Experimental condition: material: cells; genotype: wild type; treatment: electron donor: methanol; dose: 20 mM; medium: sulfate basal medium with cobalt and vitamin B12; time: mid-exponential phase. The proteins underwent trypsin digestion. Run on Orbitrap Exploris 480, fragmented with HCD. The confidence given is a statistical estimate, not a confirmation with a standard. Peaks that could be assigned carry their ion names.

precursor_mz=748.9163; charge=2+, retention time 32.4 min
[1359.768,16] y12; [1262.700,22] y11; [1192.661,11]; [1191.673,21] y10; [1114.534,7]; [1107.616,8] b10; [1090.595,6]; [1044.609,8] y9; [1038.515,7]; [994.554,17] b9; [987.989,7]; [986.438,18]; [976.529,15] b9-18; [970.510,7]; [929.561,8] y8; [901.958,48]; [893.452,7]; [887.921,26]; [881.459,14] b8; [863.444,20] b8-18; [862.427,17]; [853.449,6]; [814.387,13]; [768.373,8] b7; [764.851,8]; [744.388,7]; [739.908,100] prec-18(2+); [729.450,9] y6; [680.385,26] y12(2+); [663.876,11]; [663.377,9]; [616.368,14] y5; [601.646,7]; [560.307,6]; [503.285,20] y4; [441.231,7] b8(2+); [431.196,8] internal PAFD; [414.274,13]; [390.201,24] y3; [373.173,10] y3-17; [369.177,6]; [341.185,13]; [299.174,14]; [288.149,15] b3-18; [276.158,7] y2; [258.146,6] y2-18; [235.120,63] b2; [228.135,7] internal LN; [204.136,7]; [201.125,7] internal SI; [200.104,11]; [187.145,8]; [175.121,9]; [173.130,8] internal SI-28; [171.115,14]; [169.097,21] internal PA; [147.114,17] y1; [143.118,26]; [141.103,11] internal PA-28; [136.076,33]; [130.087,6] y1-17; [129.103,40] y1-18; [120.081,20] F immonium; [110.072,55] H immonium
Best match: HPAFDSILLLNEK
Reliability: 99%
Monoisotopic mass: 1495.8035 Da; Error: +9.7 ppm; Explained intensity: 64%; Source protein: Methyl-accepting chemotaxis protein (C3Y92_02565, A0A4P6HY14); Residues: 100-112; Measured neutral mass: 1495.818 Da; Order taken from the database: S6-I7